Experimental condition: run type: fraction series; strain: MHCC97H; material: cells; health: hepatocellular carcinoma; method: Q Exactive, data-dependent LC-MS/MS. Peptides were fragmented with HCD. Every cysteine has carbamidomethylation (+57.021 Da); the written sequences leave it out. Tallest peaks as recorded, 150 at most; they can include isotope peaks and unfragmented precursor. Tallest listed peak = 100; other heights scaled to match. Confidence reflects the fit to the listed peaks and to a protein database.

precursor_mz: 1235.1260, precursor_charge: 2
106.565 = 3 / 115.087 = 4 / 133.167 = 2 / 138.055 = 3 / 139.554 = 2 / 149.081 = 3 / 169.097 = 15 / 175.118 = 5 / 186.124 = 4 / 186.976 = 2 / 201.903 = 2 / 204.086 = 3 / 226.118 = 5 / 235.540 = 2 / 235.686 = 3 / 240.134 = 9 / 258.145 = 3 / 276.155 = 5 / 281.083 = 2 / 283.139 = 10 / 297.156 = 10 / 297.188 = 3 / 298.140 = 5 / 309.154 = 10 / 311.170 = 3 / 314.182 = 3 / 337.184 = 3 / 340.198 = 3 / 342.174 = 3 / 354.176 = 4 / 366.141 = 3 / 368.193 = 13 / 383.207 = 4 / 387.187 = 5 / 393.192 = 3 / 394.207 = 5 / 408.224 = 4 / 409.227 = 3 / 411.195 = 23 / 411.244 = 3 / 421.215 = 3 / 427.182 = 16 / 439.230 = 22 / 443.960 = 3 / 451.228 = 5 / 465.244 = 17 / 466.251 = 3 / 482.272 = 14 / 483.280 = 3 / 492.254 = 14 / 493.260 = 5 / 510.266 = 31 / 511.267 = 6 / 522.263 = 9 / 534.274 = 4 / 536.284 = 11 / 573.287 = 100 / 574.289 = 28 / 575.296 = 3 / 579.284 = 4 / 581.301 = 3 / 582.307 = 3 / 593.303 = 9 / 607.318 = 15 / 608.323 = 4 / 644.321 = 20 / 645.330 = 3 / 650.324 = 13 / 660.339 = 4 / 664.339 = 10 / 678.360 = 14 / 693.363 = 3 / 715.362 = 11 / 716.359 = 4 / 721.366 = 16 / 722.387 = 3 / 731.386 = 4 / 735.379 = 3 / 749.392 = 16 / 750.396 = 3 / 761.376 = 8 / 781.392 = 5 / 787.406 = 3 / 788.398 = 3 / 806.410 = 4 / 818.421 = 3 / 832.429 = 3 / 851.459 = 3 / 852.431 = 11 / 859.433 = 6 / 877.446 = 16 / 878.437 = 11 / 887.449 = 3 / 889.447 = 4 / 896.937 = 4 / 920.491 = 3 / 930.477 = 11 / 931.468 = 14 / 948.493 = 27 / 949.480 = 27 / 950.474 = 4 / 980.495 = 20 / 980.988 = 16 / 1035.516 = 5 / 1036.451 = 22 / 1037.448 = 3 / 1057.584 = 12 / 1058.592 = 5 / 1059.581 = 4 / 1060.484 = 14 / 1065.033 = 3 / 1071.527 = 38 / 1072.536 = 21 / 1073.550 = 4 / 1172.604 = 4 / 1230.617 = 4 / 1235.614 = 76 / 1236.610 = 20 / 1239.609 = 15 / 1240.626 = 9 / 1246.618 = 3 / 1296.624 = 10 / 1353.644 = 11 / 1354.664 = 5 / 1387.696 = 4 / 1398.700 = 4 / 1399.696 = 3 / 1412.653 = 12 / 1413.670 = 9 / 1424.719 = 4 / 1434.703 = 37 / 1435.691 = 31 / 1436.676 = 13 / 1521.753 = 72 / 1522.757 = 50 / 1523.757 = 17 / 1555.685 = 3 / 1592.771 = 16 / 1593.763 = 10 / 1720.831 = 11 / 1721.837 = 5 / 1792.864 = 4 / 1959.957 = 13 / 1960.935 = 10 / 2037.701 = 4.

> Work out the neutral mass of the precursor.
2468.237 Da, calculated as (m/z − 1.00728) × 2.

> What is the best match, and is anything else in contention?
VGAGGPAPAAGAAPAGGPAPSTAAAPAEEK
How sure: near certain, 99%
Competing matches: none in contention

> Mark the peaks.
169.10 [int. PA], 226.12 [int. GPA], 240.13 [int. APA], 258.15 [y2-H2O], 276.16 [y2], 283.14 [int. AGGP], 297.16 [int. PAAG], 298.14 [int. PAE], 311.17 [int. APAA], 314.18 [a5], 337.18 [int. PAPA], 342.17 [b5], 368.19 [int. PAAGA], 387.19 [y3-H2O], 408.22 [int. PAPAA], 421.22 [b6-H2O], 427.18 [int. PAEE], 439.23 [b6], 451.23 [int. PAGGPA], 465.24 [int. PAPAAG], 466.25 [int. PAPAAG 13C], 482.27 [a7], 492.25 [b7-H2O], 493.26 [b7-H2O 13C], 510.27 [b7], 511.27 [b7 13C], 573.29 [y5], 574.29 [y5 13C], 575.30 [y5 13C2], 607.32 [b8], 608.32 [b8 13C], 644.32 [y6], 645.33 [y6 13C], 660.34 [b9-H2O], 678.36 [b9], 715.36 [y7], 716.36 [y7 13C], 731.39 [b10-H2O], 749.39 [b10], 750.40 [b10 13C], 761.38 [y17++], 788.40 [b11-H2O], 806.41 [b11], 832.43 [y19++], 852.43 [y20-NH3++], 859.43 [b12-H2O], 877.45 [b12], 887.45 [y9], 920.49 [a13], 930.48 [b13-H2O], 948.49 [b13], 980.50 [y23++], 980.99 [y23++ 13C], 1071.53 [y11], 1072.54 [y11 13C], 1230.62 [b17], 1239.61 [y13], 1296.62 [y14], 1353.64 [y15], 1398.70 [b19], 1399.70 [b19 13C], 1424.72 [y16], 1521.75 [y17], 1522.76 [y17 13C], 1523.76 [y17 13C2], 1592.77 [y18], 1593.76 [y18 13C], 1720.83 [y20], 1721.84 [y20 13C], 1959.96 [y23]